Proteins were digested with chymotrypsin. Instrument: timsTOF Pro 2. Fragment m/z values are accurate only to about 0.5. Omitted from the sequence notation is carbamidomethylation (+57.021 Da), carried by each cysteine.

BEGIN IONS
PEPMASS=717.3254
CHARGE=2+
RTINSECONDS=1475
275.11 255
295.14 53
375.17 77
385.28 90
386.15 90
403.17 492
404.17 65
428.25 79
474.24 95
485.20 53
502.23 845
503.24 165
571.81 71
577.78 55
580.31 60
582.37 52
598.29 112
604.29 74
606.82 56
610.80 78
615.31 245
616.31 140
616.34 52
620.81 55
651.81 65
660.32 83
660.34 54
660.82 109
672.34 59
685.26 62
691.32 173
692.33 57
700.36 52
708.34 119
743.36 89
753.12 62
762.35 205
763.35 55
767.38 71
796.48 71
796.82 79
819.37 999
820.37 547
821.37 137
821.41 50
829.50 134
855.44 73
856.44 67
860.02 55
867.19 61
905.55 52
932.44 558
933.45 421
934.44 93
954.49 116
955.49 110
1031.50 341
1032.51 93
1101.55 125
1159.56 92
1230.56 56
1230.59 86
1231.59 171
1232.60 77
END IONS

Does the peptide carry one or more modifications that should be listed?
Nope.

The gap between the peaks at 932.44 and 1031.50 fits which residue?
Gap 99.06: valine (V), residue mass 99.07.

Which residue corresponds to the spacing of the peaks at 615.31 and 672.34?
Observed difference: 57.03. Matching residue: glycine (G). Residue mass: 57.02.

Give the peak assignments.
y8 = 819.37 | b4 = 502.23 | y9 = 932.44 | y8 iso1 = 820.37 | b3 = 403.17 | y9 iso1 = 933.45 | y10 = 1031.50 | b2 = 275.11 | b5 = 615.31 | y7 = 762.35 | y6 = 691.32 | b4 iso1 = 503.24 | p-18^2+ = 708.34 | b5-17 = 598.29 | a4 = 474.24 | y10 iso1 = 1032.51 | y11 = 1159.56 | b3-18 = 385.28 | b7 = 743.36 | y12^2+ = 660.32 | a3 = 375.17 | y5 = 604.29 | b3 iso1 = 404.17 | y11^2+ = 580.31 | b6 = 672.34 | y6 iso1 = 692.33 | y7 iso1 = 763.35 | b4-17 = 485.20

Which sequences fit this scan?
NCQVIGASVDSHF (0.99)

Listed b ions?
b2, b3, b4, b5, b6 and b7.

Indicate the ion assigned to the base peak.
m/z 819.37 is assigned as y8, that is, the last 8 residues (GASVDSHF), charge 1+.

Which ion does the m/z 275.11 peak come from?
The peak at m/z 275.11 is the ion b2, which here means the first 2 residues (NC), charge 1+.